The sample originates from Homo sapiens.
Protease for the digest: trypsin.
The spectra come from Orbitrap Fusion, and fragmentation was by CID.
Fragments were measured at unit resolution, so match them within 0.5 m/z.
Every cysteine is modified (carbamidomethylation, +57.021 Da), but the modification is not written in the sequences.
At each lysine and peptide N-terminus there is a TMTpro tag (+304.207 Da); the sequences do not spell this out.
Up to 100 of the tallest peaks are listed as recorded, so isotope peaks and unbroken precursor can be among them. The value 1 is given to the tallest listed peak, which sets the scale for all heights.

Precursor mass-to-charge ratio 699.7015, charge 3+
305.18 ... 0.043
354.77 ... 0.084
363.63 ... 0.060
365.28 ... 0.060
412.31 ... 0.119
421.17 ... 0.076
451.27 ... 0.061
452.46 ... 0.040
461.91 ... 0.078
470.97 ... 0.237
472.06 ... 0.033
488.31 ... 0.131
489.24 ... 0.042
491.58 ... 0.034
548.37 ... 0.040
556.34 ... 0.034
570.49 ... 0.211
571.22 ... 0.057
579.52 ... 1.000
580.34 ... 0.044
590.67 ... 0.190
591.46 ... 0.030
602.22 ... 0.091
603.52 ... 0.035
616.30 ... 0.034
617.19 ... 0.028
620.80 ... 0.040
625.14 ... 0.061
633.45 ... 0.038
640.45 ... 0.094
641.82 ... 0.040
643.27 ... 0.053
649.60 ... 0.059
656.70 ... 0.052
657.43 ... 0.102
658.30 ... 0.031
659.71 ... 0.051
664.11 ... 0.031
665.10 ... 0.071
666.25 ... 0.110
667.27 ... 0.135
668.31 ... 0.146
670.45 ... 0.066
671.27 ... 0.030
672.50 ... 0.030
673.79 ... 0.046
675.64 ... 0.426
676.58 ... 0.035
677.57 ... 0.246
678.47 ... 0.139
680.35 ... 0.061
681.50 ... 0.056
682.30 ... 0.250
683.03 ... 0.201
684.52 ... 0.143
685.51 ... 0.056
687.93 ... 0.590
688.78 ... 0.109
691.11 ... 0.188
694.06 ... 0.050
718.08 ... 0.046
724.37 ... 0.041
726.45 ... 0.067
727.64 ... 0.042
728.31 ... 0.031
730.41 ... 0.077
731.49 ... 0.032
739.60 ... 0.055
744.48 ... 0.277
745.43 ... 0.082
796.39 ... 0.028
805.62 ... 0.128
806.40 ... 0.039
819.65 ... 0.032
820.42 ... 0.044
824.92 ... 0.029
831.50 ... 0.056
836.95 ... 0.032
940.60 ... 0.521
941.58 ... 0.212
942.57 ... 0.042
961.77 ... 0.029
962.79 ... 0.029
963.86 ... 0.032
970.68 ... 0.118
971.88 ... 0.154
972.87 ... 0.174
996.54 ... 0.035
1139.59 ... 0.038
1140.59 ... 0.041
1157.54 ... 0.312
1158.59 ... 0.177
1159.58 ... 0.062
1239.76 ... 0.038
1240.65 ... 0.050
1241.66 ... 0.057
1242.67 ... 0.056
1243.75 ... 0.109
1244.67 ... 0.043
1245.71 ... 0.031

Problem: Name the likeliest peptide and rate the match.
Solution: GPPSTPVPTQTQNPESR
Probability: 99%

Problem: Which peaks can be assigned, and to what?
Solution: 488.31 y4, 602.22 y5, 730.41 y6, 831.50 y7, 1157.54 y10, 579.52 y10++, 677.57 y12++, 556.34 b3, 643.27 b4, 744.48 b5, 940.60 b7, 684.52 b11++, 805.62 b13++, 675.64 b11-H2O++, 489.24 y4 13C, 731.49 y6 13C, 745.43 b5 13C, 941.58 b7 13C, 1158.59 y10 13C

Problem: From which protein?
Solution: Protein cordon-bleu (COBL, O75128), residues 790 to 806.

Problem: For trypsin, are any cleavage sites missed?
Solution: There are none.